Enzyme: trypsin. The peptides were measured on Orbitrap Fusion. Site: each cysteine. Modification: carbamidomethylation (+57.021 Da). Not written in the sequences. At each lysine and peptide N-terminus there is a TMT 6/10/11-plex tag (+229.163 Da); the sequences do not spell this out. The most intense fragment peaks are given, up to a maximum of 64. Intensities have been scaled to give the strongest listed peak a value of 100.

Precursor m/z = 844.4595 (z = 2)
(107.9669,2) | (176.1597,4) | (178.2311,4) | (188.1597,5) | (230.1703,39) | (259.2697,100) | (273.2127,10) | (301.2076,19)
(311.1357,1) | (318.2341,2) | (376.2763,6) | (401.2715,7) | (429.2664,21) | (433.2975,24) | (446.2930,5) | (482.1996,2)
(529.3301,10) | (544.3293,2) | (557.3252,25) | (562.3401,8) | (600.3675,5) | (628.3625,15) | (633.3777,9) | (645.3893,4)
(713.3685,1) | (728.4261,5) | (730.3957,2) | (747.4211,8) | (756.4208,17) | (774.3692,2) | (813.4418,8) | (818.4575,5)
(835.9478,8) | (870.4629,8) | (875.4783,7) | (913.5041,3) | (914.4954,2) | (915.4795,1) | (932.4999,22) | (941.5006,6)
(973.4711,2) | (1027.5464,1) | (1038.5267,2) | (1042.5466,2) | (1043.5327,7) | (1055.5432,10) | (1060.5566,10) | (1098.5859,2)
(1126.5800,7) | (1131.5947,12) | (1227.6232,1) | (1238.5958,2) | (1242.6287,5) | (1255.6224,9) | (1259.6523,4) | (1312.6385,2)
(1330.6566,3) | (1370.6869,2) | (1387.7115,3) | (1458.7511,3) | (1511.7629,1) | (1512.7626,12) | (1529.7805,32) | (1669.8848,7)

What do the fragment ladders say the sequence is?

Precursor at m/z 844.4595 and 2+, hence neutral mass 1686.904 Da.

Start at 19.018 (water plus a proton) and follow the y series from the C-terminus:
y1 376.2763: +357.2585 = K(+229.16)
y2 433.2975: +57.0212 = G
y3 562.3401: +129.0426 = E
y4 633.3777: +71.0376 = A
y5 747.4211: +114.0434 = N
y6 818.4575: +71.0364 = A
y7 875.4783: +57.0208 = G
y8 932.4999: +57.0216 = G
y9 1060.5566: +128.0567 = Q
y10 1131.5947: +71.0381 = A
y11 1259.6523: +128.0576 = Q
y12 1387.7115: +128.0592 = Q
Remaining mass between the last y ion and MH+: 300.20 = A with the terminal +229.16

b ions in order from the N-terminus, measured from a proton (1.007):
b1 301.2076: +300.2003 = A with the terminal +229.16
b2 429.2664: +128.0588 = Q
b3 557.3252: +128.0588 = Q
b4 628.3625: +71.0373 = A
b5 756.4208: +128.0583 = Q
b6 813.4418: +57.0210 = G
b7 870.4629: +57.0211 = G
b8 941.5006: +71.0377 = A
b9 1055.5432: +114.0426 = N
b10 1126.5800: +71.0368 = A
b11 1255.6224: +129.0424 = E
b12 1312.6385: +57.0161 = G
Final b -> MH+ less water: 357.26 = K(+229.16)

Calculated mass 1686.905 Da; matched peptide AQQAQGGANAEGK.

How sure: very strong, 99%
Fragment annotation: 376.2763: y1; 433.2975: y2; 562.3401: y3; 633.3777: y4; 747.4211: y5; 818.4575: y6; 875.4783: y7; 932.4999: y8; 1060.5566: y9; 1131.5947: y10; 1259.6523: y11; 1387.7115: y12; 301.2076: b1; 429.2664: b2; 557.3252: b3; 628.3625: b4; 756.4208: b5; 813.4418: b6; 870.4629: b7; 941.5006: b8; 1055.5432: b9; 1126.5800: b10; 1255.6224: b11; 1312.6385: b12; 544.3293: y3-H2O; 730.3957: y5-NH3; 914.4954: y8-H2O; 915.4795: y8-NH3; 1042.5466: y9-H2O; 1043.5327: y9-NH3; 1242.6287: y11-NH3; 1370.6869: y12-NH3; 1238.5958: b11-NH3; 273.2127: a1; 401.2715: a2; 529.3301: a3; 600.3675: a4; 728.4261: a5; 913.5041: a8; 1027.5464: a9; 1098.5859: a10; 1227.6232: a11; 835.9478: parent-NH3 2+; 230.1703: cleaved tag